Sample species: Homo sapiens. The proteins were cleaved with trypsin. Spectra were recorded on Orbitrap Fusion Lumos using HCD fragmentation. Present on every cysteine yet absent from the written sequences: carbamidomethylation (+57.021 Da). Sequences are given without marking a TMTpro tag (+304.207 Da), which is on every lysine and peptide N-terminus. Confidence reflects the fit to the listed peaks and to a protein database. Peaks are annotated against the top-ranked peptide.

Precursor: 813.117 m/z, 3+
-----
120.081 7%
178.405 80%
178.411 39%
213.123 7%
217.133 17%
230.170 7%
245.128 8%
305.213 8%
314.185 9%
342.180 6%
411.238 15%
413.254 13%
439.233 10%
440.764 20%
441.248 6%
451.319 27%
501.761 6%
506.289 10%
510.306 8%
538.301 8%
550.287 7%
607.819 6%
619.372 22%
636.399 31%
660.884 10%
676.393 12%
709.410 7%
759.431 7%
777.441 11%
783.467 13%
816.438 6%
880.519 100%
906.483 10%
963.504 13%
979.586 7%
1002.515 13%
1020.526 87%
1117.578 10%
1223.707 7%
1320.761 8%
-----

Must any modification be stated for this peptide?
No, none.

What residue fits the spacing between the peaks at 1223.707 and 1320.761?
Observed difference: 97.054. Matching residue: proline (P). Residue mass: 97.053.

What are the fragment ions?
y5	880.519
b8	1020.526
y3	636.399
y1	451.319
b3	619.372
y5(2+)	440.764
internal PF-CO	217.133
b7	963.504
y4	783.467
b8-H2O	1002.515
b4	676.393
b5	777.441
y9(2+)	660.884
b9	1117.578
b2	506.289
internal PPPF	439.233
b6	906.483
y9	1320.761
internal PPPFV	538.301
internal PF	245.128
cleaved tag	305.213
imm F	120.081
y6	979.586
y10(2+)	709.410
b5-H2O	759.431
y8	1223.707
internal PPFV	441.248
internal PPF	342.180

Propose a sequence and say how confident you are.
SNIGTEGGPPPFVPFGQK, probability 99%

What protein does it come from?
Tudor domain-containing protein 3 (TDRD3, Q9H7E2), residues 80 to 97.

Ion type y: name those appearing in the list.
y1, y3, y4, y5, y6, y8, y9 and y10.